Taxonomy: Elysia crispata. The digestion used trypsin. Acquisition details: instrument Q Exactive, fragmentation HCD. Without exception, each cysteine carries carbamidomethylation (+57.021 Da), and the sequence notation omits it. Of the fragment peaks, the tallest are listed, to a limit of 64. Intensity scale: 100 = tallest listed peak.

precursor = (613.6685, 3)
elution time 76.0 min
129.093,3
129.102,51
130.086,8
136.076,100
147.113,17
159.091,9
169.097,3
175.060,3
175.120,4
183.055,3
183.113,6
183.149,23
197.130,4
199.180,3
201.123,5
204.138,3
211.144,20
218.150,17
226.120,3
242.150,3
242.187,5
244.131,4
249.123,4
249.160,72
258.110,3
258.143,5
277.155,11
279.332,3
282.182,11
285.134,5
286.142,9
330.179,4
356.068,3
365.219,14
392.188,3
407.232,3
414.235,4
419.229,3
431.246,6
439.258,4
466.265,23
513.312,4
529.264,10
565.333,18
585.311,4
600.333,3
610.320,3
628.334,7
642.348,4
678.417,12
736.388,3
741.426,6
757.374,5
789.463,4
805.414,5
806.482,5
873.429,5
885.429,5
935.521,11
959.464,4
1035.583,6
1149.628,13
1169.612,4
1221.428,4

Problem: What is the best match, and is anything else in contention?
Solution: {"YIDGLKDVEQLVTFAK": "confident"}

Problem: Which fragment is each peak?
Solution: 129.102 = y1-H2O, 130.086 = y1-NH3, 136.076 = imm(Y), 147.113 = y1, 183.113 = y3++, 201.123 = y2-NH3, 218.150 = y2, 242.150 = int QL, 242.187 = int LK, 244.131 = int KD, 249.123 = int TF, 249.160 = a2, 258.110 = int EQ, 277.155 = b2, 286.142 = int IDG, 365.219 = y3, 392.188 = b3, 414.235 = int DGLK, 419.229 = int VTFA, 466.265 = y4, 565.333 = y5, 678.417 = y6, 789.463 = y7-NH3, 805.414 = b7, 806.482 = y7, 935.521 = y8, 1149.628 = y10

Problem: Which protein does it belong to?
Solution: 14-3-3 domain-containing protein (RRG08_023379, A0AAE1BD22), residues 18 to 33.

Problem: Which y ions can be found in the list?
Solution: y1, y2, y3, y4, y5, y6, y7, y8 and y10.